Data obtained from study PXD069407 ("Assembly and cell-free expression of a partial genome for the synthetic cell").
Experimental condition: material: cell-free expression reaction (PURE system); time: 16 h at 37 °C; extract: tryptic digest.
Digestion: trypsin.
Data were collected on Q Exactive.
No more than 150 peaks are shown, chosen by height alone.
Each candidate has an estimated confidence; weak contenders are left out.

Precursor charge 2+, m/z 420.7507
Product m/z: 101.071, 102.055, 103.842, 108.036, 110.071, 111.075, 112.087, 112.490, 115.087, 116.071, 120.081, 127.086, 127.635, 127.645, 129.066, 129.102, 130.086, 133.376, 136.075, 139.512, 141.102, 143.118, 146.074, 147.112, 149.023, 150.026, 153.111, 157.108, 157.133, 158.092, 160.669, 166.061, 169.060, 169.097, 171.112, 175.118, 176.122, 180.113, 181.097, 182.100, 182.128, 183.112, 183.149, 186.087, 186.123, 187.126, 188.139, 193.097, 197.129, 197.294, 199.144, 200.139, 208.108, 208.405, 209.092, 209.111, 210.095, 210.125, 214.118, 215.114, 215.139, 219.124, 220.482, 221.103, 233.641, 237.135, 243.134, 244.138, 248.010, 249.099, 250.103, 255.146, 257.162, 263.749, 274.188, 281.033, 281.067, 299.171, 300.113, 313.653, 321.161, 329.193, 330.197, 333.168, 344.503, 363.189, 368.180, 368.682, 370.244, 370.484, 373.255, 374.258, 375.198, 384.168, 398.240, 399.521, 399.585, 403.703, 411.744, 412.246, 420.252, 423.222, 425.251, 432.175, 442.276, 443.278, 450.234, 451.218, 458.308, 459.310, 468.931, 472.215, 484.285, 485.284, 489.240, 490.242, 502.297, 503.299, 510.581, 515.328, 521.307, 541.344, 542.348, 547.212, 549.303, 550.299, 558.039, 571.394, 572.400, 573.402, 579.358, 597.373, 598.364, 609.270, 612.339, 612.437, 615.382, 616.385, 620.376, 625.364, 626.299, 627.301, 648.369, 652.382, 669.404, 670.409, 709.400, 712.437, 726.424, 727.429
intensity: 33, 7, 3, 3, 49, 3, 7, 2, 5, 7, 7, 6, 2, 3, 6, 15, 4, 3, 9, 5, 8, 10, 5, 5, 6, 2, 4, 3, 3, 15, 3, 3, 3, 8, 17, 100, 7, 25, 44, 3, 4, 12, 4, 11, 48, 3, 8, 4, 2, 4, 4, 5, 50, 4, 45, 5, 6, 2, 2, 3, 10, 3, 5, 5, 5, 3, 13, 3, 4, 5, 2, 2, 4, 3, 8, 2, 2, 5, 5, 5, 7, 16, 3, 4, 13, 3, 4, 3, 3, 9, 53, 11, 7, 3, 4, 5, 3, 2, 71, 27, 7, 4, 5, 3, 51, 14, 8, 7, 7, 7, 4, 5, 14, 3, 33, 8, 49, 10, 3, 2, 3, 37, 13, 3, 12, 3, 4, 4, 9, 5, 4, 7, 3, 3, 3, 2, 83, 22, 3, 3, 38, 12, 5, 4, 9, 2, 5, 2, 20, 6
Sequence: QPLEVVR (prob. 0.99)
Formula: C37H65N11O11
Error: +0.4 ppm
Share of listed intensity explained: 44%
Backbone bonds with an ion: 6 of 6
Fragment matches: 101.071 -> a1, 102.055 -> imm(E), 112.087 -> imm(R-NH3), 157.108 -> y1-H2O, 158.092 -> y1-NH3, 175.118 -> y1, 176.122 -> y1 13C, 199.144 -> internal-VV, 208.108 -> b2-H2O, 209.092 -> b2-NH3, 209.111 -> b2-H2O 13C, 210.095 -> b2-NH3 13C, 215.139 -> internal-LE-CO, 243.134 -> internal-LE, 244.138 -> internal-LE 13C, 257.162 -> y2-NH3, 274.188 -> y2, 373.255 -> y3, 374.258 -> y3 13C, 411.744 -> p-H2O 2+, 412.246 -> p-H2O 2+ 13C, 450.234 -> b4-H2O, 451.218 -> b4-NH3, 484.285 -> y4-H2O, 485.284 -> y4-H2O 13C, 502.297 -> y4, 503.299 -> y4 13C, 549.303 -> b5-H2O, 597.373 -> y5-H2O, 615.382 -> y5, 616.385 -> y5 13C, 648.369 -> b6-H2O, 712.437 -> y6